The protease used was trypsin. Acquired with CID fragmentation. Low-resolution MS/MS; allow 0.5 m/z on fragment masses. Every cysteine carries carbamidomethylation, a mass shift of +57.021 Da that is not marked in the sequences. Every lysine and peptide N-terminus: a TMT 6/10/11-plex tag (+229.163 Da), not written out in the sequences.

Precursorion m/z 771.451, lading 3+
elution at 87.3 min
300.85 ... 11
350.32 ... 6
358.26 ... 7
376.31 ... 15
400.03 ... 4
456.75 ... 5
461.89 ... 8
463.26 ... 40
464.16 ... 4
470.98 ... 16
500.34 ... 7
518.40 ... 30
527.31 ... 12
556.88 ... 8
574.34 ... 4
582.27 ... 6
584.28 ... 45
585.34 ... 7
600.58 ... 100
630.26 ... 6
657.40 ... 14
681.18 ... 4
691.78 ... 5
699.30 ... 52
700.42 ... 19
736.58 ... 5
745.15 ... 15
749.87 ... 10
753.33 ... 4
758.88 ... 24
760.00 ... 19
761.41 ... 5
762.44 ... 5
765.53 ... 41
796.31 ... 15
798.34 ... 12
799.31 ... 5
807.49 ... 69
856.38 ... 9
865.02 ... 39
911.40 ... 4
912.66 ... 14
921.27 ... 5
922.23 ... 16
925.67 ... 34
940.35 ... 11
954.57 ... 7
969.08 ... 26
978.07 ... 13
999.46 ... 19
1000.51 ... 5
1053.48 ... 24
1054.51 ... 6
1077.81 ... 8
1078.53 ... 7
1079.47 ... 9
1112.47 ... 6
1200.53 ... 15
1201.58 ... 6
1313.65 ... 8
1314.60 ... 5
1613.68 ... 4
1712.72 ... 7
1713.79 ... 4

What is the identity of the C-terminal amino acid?
Lysine, written K.

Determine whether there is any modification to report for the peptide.
No reportable modification.

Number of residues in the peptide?
Residue count: 17.

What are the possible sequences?
QLLPDGSLFISNVVHSK
Probability: 0.99

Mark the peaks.
376.31 [y1+], 463.26 [y2+], 300.85 [y3++], 699.30 [y4+], 350.32 [y4++], 798.34 [y5+], 456.75 [y6++], 999.46 [y7+], 1112.47 [y8+], 556.88 [y8++], 630.26 [y9++], 758.88 [y12++], 865.02 [y14++], 921.27 [y15++], 978.07 [y16++], 584.28 [b3+], 796.31 [b5+], 940.35 [b7+], 1053.48 [b8+], 527.31 [b8++], 1200.53 [b9+], 1313.65 [b10+], 657.40 [b10++], 807.49 [b13++], 1712.72 [b14+], 925.67 [b15++], 582.27 [y3-H2O+], 749.87 [y12-H2O++], 518.40 [b8-H2O++], 691.78 [b11-H2O++], 470.98 [b2+ or b7++], 600.58 [b9++ or y3+], 912.66 [y6+ or y15-H2O++], 969.08 [b16++ or y16-H2O++], 765.53 [precursor-H2O+++], 464.16 [y2+ iso1], 585.34 [b3+ iso1], 700.42 [y4+ iso1], 799.31 [y5+ iso1], 1000.51 [y7+ iso1], 1054.51 [b8+ iso1], 1201.58 [b9+ iso1], 1314.60 [b10+ iso1], 1713.79 [b14+ iso1]